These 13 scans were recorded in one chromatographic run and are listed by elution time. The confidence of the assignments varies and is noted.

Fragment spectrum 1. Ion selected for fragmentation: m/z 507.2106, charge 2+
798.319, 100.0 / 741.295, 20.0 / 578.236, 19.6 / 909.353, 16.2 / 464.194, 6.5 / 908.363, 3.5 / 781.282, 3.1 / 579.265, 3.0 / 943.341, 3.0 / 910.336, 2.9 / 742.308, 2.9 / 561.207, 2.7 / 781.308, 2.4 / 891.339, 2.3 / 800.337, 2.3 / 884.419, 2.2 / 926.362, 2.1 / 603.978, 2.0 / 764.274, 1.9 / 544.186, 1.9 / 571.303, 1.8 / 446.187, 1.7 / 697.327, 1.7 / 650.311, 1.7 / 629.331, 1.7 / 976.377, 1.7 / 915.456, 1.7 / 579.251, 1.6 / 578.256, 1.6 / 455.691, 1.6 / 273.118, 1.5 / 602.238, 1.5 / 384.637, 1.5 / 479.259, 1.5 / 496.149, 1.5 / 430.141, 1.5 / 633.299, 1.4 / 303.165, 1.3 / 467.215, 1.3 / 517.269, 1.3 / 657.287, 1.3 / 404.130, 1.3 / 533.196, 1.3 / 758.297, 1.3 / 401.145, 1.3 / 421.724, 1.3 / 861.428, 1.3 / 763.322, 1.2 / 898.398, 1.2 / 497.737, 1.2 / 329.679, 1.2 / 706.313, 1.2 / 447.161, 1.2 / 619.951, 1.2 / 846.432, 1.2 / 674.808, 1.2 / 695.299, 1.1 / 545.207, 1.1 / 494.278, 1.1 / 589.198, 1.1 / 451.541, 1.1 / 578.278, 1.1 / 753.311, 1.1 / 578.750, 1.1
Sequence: SQGYNC[+57.0215]Q[+0.9840]R (confident)
Backbone bonds with an ion: 5 of 7
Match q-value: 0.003
Source protein: Uncharacterized protein (D1632_12555, A0A3M7L8V1)
Matched peaks: b3 at 273.118, y3-17 at 447.161, y3 at 464.194, b5-17 at 533.196, y4-17 at 561.207, y4 at 578.236, y5 at 741.295, y6-17 at 781.282, y6 at 798.319, y7-17 at 909.353, y7 at 926.362

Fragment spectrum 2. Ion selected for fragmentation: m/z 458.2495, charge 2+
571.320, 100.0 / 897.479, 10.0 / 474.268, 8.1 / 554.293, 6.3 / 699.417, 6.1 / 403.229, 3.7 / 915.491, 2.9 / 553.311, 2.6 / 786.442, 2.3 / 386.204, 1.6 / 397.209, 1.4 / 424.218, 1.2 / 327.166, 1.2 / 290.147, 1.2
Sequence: ESKPALDR (confident)
Backbone bonds with an ion: 6 of 7
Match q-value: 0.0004
Matched peaks: y2 at 290.147, b3-18 at 327.166, y3-17 at 386.204, int. PALD at 397.209, y3 at 403.229, b4-18 at 424.218, y4 at 474.268, y5-18 at 553.311, y5-17 at 554.293, y5 at 571.320, y6 at 699.417, y7 at 786.442, parent at 915.491

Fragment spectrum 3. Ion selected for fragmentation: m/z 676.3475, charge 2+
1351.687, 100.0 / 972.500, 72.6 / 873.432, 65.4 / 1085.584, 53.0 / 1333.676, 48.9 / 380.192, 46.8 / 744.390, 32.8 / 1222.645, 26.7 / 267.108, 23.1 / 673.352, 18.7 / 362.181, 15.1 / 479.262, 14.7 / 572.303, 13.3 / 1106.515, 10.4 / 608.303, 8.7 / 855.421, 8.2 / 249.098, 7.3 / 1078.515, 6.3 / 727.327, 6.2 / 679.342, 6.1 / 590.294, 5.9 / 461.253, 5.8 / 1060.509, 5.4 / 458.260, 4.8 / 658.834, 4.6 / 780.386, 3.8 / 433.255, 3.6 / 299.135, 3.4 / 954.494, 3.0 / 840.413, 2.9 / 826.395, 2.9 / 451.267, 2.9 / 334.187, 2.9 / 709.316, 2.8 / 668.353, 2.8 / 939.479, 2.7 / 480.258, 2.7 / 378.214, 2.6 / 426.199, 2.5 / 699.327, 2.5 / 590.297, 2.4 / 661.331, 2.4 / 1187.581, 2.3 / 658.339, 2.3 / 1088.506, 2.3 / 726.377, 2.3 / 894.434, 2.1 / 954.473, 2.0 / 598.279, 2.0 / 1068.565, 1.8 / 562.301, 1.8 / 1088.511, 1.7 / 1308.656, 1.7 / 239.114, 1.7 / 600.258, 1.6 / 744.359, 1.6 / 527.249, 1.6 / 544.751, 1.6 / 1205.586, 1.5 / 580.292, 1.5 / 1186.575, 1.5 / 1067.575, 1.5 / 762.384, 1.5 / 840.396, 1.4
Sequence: EHLVEATNT[-18.0106]EVK (possible) / EHLVEATNTE[-18.0106]VK (unlikely)
The peaks do not settle the modification site.
Matched peaks (top candidate): a2 at 239.114, b2-18 at 249.098, b2 at 267.108, int. TNT[-18.0106] at 299.135, b3-18 at 362.181, b3 at 380.192, int. NT[-18.0106]EV at 426.199, a4 at 451.267, y4 at 458.260, b4-18 at 461.253, b4 at 479.262, b10-18^2 at 544.751, y5 at 572.303, b5-18 at 590.294, b5 at 608.303, b6-18 at 661.331, y6 at 673.352, b6 at 679.342, y7-18 at 726.377, y7 at 744.390, b7-18 at 762.384, b7 at 780.386, y8-18 at 855.421, y8 at 873.432, b8 at 894.434, y9-18 at 954.494, y9 at 972.500, y10-18 at 1067.575, y10-17 at 1068.565, a10 at 1078.515, y10 at 1085.584, b10-18 at 1088.506, b10 at 1106.515, b11-18 at 1187.581, b11 at 1205.586, y11 at 1222.645, parent at 1351.687

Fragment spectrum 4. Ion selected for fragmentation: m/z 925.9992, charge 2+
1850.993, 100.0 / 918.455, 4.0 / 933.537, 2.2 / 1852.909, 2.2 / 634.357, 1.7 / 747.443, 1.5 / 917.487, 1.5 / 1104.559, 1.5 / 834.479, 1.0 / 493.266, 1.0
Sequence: KGVSYVLSVPVNN[+0.9840]TSGTK (possible) / KGVSYVLSVPVN[+0.9840]NTSGTK (unlikely)
The peaks do not settle the modification site.
Matched peaks (top candidate): y5 at 493.266, b6 at 634.357, b7 at 747.443, b8 at 834.479, parent-17^2 at 917.487, y9 at 918.455, b9 at 933.537, y11 at 1104.559, parent at 1850.993

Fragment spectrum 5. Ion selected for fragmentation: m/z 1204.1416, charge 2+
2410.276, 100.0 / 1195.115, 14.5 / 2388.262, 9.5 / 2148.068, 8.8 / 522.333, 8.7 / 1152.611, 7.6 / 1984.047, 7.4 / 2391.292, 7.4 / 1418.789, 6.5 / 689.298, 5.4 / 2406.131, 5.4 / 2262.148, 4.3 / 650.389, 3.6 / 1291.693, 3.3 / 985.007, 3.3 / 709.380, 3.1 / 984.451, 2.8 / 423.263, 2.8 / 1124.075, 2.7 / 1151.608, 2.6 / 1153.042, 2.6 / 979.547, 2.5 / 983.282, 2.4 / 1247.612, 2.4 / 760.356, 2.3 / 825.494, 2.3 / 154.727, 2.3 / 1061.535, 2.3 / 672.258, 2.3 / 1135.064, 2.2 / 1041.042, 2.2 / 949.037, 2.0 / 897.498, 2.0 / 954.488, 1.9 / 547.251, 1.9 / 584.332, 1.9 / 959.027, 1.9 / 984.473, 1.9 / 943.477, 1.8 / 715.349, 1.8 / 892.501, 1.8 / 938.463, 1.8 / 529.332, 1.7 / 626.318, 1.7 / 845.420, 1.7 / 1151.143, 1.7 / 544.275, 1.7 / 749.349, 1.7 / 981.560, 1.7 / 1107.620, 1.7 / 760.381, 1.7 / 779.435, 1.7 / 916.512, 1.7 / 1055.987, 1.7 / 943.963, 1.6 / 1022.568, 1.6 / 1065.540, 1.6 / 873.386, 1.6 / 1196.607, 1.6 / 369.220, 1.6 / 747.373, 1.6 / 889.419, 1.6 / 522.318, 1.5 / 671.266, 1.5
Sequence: N[+0.9840]VMTQNVTVKEGIVNQQVYLK with an M+1 precursor (possible) / NVMTQN[+0.9840]VTVKEGIVNQ[+0.9840]QVYLK (unlikely) / N[+0.9840]VMTQNVTVKEGIVNQ[+0.9840]QVYLK (unlikely) / NVMTQ[+0.9840]NVTVKEGIVNQ[+0.9840]QVYLK (unlikely)
Matched peaks (top candidate): y3 at 423.263, y4 at 522.333, y5 at 650.389, b6-17 at 672.258, b6 at 689.298, b8 at 889.419, y7 at 892.501, y16^2 at 916.512, y18-17^2 at 1022.568, b19-17^2 at 1065.540, parent-17^2 at 1195.115, y12 at 1418.789, b18 at 1984.047

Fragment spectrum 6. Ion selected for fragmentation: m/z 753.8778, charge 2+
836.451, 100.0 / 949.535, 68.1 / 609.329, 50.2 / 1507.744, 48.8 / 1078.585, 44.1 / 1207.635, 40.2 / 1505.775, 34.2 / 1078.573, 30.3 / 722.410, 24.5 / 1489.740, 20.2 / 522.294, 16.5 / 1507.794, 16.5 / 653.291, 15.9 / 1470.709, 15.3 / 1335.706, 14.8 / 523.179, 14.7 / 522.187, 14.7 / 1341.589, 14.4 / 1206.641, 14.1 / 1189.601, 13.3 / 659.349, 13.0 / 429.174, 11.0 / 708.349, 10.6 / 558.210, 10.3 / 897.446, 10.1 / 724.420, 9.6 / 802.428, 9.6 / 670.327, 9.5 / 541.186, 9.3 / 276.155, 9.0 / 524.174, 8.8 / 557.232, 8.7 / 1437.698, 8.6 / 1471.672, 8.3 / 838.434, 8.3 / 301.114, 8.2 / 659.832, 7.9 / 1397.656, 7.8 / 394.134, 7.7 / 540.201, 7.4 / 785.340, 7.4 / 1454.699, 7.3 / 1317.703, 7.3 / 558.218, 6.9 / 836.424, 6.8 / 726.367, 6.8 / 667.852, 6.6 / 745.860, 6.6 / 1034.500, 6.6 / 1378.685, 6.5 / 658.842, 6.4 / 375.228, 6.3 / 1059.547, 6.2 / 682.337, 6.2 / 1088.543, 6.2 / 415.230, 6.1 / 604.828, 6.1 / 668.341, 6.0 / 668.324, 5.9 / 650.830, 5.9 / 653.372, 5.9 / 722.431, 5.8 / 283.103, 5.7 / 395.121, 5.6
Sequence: GN[+0.9840]QQEINLSFVEK (likely) / GNQ[+0.9840]QEINLSFVEK (unlikely)
The peaks do not settle the modification site.
Source protein: T9SS C-terminal target domain-containing protein (D1632_13610, A0A3M7L9H3)
Matched peaks (top candidate): y2 at 276.155, b3-18 at 283.103, b3 at 301.114, y3 at 375.228, b4 at 429.174, y4 at 522.294, b5-18 at 540.201, b5-17 at 541.186, b5 at 558.218, y5 at 609.329, b6-18 at 653.291, y11-18^2 at 658.842, y11^2 at 667.852, y6 at 722.410, b7 at 785.340, y7 at 836.451, y8 at 949.535, y9 at 1078.573, y10-17 at 1189.601, y10 at 1206.641

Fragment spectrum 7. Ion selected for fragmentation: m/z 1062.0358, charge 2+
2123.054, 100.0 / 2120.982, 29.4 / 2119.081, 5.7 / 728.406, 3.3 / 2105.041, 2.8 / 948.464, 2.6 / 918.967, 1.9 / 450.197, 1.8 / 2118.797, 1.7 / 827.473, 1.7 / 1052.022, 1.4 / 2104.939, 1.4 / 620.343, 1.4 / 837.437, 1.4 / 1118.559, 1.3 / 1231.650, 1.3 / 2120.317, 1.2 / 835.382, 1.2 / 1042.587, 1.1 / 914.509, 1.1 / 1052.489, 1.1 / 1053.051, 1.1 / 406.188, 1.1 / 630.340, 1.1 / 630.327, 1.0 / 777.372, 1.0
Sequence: GTQYVVQ[+0.9840]DLGIIKDDASN[+0.9840]GK (probable)
Backbone bonds with an ion: 8 of 19
Source protein: T9SS C-terminal target domain-containing protein (D1632_00030, A0A3M7LGI3)
Matched peaks: y4 at 406.188, b4 at 450.197, b6-18 at 630.327, b7 at 777.372, y8 at 835.382, y16^2 at 837.437, y17^2 at 918.967, y9 at 948.464, y11 at 1118.559, y12 at 1231.650, parent at 2123.054

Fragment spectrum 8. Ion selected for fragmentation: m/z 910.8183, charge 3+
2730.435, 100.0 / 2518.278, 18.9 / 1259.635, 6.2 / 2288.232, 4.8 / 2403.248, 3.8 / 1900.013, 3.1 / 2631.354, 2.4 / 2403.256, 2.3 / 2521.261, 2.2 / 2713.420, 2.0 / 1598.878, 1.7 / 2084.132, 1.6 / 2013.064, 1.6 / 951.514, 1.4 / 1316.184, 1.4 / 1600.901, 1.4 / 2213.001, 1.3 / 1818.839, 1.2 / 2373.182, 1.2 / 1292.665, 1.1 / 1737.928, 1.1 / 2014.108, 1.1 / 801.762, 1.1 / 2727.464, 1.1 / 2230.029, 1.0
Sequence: VIDN[+0.9840]GFAIYHGPINQNLKFENVVK (likely)
Matched peaks: y22^2 at 1259.635, b23^2 at 1292.665, y23^2 at 1316.184, y16 at 1900.013, y18 at 2084.132, y20 at 2288.232, y21 at 2403.248, y22 at 2518.278, y23 at 2631.354, parent at 2730.435

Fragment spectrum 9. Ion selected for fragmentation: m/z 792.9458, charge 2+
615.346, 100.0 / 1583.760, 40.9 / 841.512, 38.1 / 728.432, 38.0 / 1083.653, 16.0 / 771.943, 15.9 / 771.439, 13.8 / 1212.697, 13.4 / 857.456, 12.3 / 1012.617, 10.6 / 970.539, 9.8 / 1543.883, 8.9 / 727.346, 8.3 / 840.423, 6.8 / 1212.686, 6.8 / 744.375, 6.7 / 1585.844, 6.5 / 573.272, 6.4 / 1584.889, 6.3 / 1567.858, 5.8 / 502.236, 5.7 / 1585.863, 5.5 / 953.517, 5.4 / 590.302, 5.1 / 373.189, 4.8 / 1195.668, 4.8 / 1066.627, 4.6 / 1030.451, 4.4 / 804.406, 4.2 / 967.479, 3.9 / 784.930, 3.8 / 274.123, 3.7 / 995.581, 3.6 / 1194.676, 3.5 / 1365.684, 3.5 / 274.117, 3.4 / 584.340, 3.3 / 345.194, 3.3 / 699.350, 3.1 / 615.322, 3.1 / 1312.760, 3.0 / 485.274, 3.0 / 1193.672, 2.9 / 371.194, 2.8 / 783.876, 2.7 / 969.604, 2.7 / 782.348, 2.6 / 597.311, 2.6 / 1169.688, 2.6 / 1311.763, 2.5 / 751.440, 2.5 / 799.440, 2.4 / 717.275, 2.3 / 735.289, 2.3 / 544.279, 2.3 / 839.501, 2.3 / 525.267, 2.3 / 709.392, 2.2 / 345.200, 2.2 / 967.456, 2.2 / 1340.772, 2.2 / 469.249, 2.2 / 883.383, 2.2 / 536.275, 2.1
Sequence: unassigned

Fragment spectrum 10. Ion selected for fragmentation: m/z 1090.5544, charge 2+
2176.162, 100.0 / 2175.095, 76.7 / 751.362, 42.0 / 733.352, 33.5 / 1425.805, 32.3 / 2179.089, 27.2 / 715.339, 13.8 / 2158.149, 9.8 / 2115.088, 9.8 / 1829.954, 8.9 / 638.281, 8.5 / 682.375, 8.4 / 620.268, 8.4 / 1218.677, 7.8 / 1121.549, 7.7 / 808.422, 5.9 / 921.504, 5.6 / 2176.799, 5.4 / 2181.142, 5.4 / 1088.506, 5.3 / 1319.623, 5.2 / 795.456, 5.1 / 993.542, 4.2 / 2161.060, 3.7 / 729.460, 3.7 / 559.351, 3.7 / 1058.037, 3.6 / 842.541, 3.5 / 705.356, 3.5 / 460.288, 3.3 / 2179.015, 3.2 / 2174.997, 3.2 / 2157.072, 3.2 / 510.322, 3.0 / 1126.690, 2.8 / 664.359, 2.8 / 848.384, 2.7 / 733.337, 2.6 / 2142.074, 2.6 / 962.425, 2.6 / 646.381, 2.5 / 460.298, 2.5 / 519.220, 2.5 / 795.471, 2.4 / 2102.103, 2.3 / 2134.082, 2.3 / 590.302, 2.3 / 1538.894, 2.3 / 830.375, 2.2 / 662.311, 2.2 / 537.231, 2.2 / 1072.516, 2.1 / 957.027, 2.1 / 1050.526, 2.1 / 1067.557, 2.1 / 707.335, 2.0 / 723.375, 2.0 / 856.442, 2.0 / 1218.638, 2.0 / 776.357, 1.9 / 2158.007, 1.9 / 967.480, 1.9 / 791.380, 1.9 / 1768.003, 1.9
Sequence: VFNVSDN[+0.9840]ANPSLISEAIFNK (possible) / VFNVSDNAN[+0.9840]PSLISEAIFNK (unlikely) / VFN[+0.9840]VSDNANPSLISEAIFNK (unlikely)
The peaks do not settle the modification site.
Matched peaks (top candidate): b6 at 662.311, y7 at 808.422, b8-18 at 830.375, b8 at 848.384, y8 at 921.504, b9 at 962.425, y18^2 at 967.480, y11 at 1218.677

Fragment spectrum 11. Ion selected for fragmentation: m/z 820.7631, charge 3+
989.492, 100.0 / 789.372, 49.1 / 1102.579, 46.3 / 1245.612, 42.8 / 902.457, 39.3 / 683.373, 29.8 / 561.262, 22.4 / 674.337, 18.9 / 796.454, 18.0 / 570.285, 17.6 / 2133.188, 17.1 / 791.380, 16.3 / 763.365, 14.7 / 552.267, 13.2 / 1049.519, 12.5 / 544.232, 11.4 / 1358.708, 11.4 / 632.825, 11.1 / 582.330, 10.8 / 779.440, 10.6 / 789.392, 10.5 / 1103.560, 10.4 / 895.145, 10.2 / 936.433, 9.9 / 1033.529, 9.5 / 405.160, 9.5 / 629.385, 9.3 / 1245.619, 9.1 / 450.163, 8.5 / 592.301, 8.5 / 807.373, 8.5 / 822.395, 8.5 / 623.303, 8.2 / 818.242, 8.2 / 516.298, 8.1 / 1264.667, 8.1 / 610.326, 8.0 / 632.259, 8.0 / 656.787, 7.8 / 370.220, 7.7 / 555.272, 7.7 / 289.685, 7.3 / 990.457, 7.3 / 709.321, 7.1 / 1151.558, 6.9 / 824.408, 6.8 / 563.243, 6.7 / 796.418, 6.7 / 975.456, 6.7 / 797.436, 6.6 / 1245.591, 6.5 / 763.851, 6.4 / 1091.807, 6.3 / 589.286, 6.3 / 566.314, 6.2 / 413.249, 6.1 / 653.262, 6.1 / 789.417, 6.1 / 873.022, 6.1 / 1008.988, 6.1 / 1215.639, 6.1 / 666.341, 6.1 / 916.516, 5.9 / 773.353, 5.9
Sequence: LNVNELIN[+0.9840]GNYLISLDLDNGQK (likely) / LNVNELINGN[+0.9840]YLISLDLDNGQK (unlikely)
The peaks do not settle the modification site.
Matched peaks (top candidate): int. N[+0.9840]GNY at 450.163, y5-17 at 544.232, y5 at 561.262, b5 at 570.285, b6-17 at 666.341, y6 at 674.337, b6 at 683.373, b7-17 at 779.440, y7 at 789.372, b7 at 796.454, y15-17^2 at 824.408, y8 at 902.457, y9 at 989.492, y10 at 1102.579, y11 at 1215.639, b11 at 1245.612, b12 at 1358.708

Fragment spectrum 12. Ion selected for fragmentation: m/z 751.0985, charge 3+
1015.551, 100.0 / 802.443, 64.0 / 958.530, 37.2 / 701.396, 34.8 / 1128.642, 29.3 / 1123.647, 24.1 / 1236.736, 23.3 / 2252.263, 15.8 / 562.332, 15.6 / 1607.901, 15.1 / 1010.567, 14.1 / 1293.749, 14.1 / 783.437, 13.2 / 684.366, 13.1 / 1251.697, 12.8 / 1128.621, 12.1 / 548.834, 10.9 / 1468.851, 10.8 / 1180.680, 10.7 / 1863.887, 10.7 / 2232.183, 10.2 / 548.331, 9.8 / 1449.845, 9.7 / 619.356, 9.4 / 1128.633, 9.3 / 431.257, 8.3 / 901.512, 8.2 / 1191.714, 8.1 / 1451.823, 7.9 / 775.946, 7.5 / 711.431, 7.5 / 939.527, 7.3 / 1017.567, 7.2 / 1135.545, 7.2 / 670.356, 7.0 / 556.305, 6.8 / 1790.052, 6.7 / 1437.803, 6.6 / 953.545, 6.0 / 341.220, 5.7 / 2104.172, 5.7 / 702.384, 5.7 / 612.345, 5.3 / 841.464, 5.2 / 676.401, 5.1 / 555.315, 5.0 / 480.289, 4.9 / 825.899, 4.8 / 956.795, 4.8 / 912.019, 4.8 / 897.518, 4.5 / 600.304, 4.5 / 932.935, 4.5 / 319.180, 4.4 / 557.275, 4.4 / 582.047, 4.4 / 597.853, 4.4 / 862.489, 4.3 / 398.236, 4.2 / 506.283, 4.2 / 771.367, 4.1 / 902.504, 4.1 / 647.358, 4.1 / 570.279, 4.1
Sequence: GKN[+0.9840]AALGAVLGGIIGGVTGNVIGNK (likely)
Matched peaks: int. LGAV at 341.220, y4 at 431.257, b6 at 556.305, b13^2 at 562.332, b8 at 684.366, y7 at 701.396, b18^2 at 775.946, b9 at 783.437, y8 at 802.443, y9 at 901.512, b21-17^2 at 902.504, b11 at 953.545, y10 at 958.530, b12 at 1010.567, y11 at 1015.551, b13 at 1123.647, y12 at 1128.633, b14 at 1236.736, b15 at 1293.749, b17 at 1449.845, y16-17 at 1451.823, y16 at 1468.851, b19 at 1607.901

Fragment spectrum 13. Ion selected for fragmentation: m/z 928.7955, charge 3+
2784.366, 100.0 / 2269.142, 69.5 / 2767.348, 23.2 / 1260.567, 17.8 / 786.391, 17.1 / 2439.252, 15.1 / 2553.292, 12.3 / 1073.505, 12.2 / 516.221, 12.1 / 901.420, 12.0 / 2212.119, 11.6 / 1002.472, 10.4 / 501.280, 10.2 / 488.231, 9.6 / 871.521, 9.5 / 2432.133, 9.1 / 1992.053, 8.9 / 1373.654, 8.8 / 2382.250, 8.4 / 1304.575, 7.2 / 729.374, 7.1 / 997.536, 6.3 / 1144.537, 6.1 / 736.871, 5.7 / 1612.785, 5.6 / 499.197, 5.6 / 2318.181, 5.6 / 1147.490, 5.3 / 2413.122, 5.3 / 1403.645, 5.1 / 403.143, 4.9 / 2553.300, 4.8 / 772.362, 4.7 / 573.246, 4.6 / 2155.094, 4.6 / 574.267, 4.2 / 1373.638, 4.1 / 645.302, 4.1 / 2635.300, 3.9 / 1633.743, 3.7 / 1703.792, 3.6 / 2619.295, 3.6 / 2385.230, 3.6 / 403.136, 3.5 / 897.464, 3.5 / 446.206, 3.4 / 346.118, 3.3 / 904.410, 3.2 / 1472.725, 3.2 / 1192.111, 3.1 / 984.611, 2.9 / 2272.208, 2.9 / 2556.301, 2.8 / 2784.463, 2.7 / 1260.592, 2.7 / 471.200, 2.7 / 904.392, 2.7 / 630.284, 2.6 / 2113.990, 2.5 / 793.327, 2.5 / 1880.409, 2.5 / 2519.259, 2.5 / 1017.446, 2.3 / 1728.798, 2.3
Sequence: C[+57.0215]ANGIGGYC[+57.0215]DN[+0.9840]VLEYLLPDKLLGTK (likely)
Matched peaks: b3 at 346.118, b4 at 403.136, a5 at 488.231, b5-17 at 499.197, b5 at 516.221, b6 at 573.246, b8 at 793.327, y8 at 871.521, y9 at 984.611, b23-17^2 at 1260.592, y17 at 1992.053, y18 at 2155.094, y19 at 2212.119, y20 at 2269.142, y21 at 2382.250, y22 at 2439.252, y23 at 2553.292, parent at 2784.366

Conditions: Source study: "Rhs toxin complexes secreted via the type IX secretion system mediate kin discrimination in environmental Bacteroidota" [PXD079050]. The biological material was derived from Chryseobacterium nematophagum. Sample details: material: culture supernatant (secreted proteins); genotype: wild type; time: overnight culture; extract: TCA precipitation. The protease used was trypsin. Spectrometer: timsTOF HT.